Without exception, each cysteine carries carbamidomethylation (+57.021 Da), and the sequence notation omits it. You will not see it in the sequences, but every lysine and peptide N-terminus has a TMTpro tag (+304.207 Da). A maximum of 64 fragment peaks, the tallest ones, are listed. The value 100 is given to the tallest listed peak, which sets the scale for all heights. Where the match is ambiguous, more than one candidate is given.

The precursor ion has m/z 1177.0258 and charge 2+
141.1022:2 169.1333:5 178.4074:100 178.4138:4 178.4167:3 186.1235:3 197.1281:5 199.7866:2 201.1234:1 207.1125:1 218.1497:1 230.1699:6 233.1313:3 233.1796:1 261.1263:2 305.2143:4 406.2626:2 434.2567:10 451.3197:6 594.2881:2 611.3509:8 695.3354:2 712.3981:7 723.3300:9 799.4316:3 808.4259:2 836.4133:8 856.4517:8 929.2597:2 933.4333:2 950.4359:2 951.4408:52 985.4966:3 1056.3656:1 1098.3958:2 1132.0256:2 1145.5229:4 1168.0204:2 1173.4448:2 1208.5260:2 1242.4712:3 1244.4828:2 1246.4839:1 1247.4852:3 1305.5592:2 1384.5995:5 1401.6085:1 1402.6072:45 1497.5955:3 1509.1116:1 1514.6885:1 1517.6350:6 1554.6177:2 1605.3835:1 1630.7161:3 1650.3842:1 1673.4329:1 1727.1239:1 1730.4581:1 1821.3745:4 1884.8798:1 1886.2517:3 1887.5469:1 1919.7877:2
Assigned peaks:
  305.21 cleaved tag
  406.26 a1
  434.26 b1
  451.32 y1
  594.29 b2
  611.35 y2
  695.34 a3
  712.40 y3
  723.33 b3
  799.43 y4
  836.41 b4
  856.45 y5
  933.43 b5-H2O
  951.44 b5
  985.50 y6
  1145.52 y7
  1168.02 p-H2O++
  1208.53 b7
  1305.56 y8
  1384.60 y9-H2O
  1402.61 y9
  1497.60 b9
  1517.64 y10
  1554.62 b10
  1630.72 y11
  1919.79 y13
Candidate peptides:
1) ECELDPCCEGSTCK - 0.99
Modifications: only the fixed ones | Chemical formula: C81[13C]14H155N21[15N]4O35S4 | Monoisotopic mass: 2352.0351 Da | Share of listed intensity explained: 52% | Bond coverage: 13 of 13 | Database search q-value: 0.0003 | Protein match: Disintegrin and metalloproteinase domain-containing protein 9 (ADAM9, Q13443) | Protein's organism: Homo sapiens | Measured neutral mass: 2352.037 Da | Order taken from the database: none

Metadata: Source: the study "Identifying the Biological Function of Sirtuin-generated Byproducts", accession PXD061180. The sample material stems from Homo sapiens. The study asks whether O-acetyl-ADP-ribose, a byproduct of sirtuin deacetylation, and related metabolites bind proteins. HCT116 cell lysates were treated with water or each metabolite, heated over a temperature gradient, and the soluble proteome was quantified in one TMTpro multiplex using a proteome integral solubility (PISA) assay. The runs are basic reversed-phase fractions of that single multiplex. Recorded for this sample: strain: HCT116; material: cell lysate; extract: soluble fraction after 48-58 °C heat gradient; multiplexed treatments: water control, O-acetyl-ADP-ribose, ADP-ribose, nicotinamide, NAD, AMP (1 mM each). Digest: trypsin. Instrument used: Orbitrap Fusion Lumos. Fragmentation used: HCD.